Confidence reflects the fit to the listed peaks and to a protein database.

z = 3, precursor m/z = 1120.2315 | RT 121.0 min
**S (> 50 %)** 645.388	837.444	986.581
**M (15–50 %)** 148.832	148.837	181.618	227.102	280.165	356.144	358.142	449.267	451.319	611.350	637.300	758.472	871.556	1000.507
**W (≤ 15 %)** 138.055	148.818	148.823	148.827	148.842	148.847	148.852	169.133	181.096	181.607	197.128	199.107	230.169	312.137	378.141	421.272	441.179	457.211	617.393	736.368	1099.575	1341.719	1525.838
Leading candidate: [TMTpro]-GSPVLLDPEELAPVT[Phospho]PMEVYPEC[Carbamidomethyl]K[TMTpro] (near certain, 99%)
Modifications: a TMTpro tag on the N-terminus, phosphorylation on T15, carbamidomethylation on C23 and a TMTpro tag on K24; Molecular formula: C135[13C]14H239N28[15N]4O48PS2; Mass error: -1.4 ppm; Explained intensity: 74%; Cleavages seen: 12 of 23; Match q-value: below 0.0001; From protein: Histone-lysine N-methyltransferase 2D (KMT2D, O14686); Protein's organism: Homo sapiens; Order taken from the database: G1-S2, P3-V4, P8-E10, L11-A12, P13-E18, P21-E22
Labelled peaks: 169.133 int(PV-CO) | 197.128 int(PV) | 199.107 int(PE-CO) | 227.102 int(PE) | 356.144 int(PEE) | 358.142 int(PME) | 378.141 int(PVT[Phospho]) | 421.272 a2 | 449.267 b2 | 451.319 y1 | 457.211 int(PMEV) | 611.350 y2 | 617.393 a4 | 645.388 b4 | 758.472 b5 | 837.444 y4 | 871.556 b6 | 986.581 b7 | 1000.507 y5 | 1099.575 y6 | 1341.719 b10 | 1525.838 b12

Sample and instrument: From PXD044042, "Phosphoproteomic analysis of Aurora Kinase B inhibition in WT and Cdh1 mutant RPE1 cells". Sample: Homo sapiens. Conditions of this sample: strain: RPE1; material: cells; tmt mix: wild type and Cdh1 mutant, barasertib and untreated. Protein cleavage by trypsin. Instrument: Orbitrap Eclipse, HCD.